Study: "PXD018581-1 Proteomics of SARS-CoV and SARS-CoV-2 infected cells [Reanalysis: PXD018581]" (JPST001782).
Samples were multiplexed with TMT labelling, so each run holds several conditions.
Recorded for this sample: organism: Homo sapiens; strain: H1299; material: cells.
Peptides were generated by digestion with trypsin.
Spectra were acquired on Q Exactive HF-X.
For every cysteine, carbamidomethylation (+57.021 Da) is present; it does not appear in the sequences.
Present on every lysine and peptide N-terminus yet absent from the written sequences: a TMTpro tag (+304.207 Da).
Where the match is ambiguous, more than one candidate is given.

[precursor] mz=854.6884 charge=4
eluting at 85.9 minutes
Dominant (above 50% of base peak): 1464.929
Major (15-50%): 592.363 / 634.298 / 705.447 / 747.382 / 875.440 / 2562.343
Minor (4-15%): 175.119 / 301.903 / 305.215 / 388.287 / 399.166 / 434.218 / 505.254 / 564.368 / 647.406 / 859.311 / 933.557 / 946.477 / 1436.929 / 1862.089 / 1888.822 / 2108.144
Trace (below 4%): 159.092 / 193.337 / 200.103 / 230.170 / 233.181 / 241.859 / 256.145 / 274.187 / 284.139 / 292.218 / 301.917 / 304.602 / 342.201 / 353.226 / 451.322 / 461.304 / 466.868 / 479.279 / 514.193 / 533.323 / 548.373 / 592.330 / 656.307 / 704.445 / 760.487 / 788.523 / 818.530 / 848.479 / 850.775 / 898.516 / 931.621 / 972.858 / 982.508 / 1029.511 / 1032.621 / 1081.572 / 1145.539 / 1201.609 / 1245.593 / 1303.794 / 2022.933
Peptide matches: {"SSILLDVKPWDDETDM[Oxidation]AQLEACVR": "98%"}
Calculated monoisotopic mass: 3414.7296 Da; Error: -1.5 ppm; Explained intensity: 71%; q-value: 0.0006; Measured neutral mass: 3414.724 Da
Annotation: 1464.929 = b8, 747.382 = y6, 705.447 = b4, 592.363 = b3, 634.298 = y5, 875.440 = y7, 933.557 = b6, 505.254 = y4, 946.477 = y8, 1436.929 = a8, 305.215 = whole tag, 647.406 = internal-DVK, 175.119 = y1, 399.166 = internal-PWD, 564.368 = a3, 434.218 = y3, 818.530 = b5, 1032.621 = b7, 1245.593 = y11-64, 514.193 = internal-PWDD, 1029.511 = y9-64, 159.092 = imm. W, 284.139 = internal-PW, 342.201 = internal-LLD, 256.145 = internal-PW-28, 200.103 = internal-AQ, 479.279 = b2, 274.187 = y2, 760.487 = internal-LDVK